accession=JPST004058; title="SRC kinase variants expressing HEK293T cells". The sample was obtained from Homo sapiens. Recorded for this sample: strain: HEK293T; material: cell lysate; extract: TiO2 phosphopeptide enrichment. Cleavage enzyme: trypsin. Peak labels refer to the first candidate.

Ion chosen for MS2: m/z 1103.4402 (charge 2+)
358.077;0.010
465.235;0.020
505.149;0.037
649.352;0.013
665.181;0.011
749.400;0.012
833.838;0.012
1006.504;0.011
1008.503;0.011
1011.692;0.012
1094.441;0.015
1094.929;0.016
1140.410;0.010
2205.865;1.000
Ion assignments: 2205.865 [prec]; 505.149 [b(4)]; 1094.929 [prec-NH3²⁺]; 1094.441 [prec-H2O²⁺]; 749.400 [y(7)]; 665.181 [b(5)]; 1006.504 [y(9)]; 358.077 [b(3)]
First choice: GY(+79.97)GFC(+57.02)EYQDQETALSAMR, strong
Modified residues: phosphorylation on Y2 and carbamidomethylation on C5; Molecular formula: C90H133N24O35PS2; Monoisotopic mass: 2204.8544 Da; Error: +5.2 ppm; Matched intensity: 93%; Neutral mass: 2204.866 Da